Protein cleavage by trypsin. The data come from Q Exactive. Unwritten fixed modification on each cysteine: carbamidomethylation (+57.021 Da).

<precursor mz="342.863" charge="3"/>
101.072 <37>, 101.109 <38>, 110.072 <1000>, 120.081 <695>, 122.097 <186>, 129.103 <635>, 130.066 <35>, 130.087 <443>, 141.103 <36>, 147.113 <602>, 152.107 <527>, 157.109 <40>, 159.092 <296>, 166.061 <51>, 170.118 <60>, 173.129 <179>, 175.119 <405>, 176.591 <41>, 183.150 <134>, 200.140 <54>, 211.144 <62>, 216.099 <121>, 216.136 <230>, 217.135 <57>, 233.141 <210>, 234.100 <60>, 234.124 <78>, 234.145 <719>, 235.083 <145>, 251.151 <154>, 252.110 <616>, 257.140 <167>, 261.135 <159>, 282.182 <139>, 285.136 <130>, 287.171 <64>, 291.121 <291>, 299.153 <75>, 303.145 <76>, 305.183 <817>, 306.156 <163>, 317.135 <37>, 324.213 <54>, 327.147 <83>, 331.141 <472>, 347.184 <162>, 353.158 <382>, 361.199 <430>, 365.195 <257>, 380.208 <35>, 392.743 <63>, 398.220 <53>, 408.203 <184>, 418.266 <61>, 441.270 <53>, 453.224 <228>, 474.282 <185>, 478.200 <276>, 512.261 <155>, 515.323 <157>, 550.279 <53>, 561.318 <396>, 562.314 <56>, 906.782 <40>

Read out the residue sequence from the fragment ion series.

Precursor (3+) at m/z 342.863: neutral mass 1025.567 Da.

y ladder (C-terminus first), start = water + proton (19.018):
y1 147.113: +128.095 = K
y2 234.145: +87.032 = S
y3 305.183: +71.038 = A
y4 418.266: +113.083 = L/I
y5 515.323: +97.057 = P
Going from the last y ion to the whole peptide (MH+): 511.25 = a gap, not read here

We read the b series from the N-terminus, starting from a proton (1.007):
b(n) 365.195: +364.188 = a gap, not read here
b(n) 512.261: +147.066 = F

So far the sequence reads <364.188>FPLASK, with masses in place of the unread parts. Mass does not tell L from I, so L stands for either.

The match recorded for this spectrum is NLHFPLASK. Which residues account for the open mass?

- NLH: calculated 364.186, observed 364.188
Whole peptide: calculated 1025.566 Da, measured 1025.567.

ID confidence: 0.90
Runners-up: NHLFPLASK [0.10]
Peak annotations, assuming the first: imm K (101.109), imm H (110.072), imm F (120.081), y1-H2O (129.103), y1-NH3 (130.087), y1 (147.113), a2 (200.140), y2-H2O (216.136), y2 (234.145), internal PLA (282.182), y3-H2O (287.171), y3 (305.183), b3-H2O (347.184), b3 (365.195), internal LHF (398.220), y4 (418.266), b4 (512.261), y5 (515.323)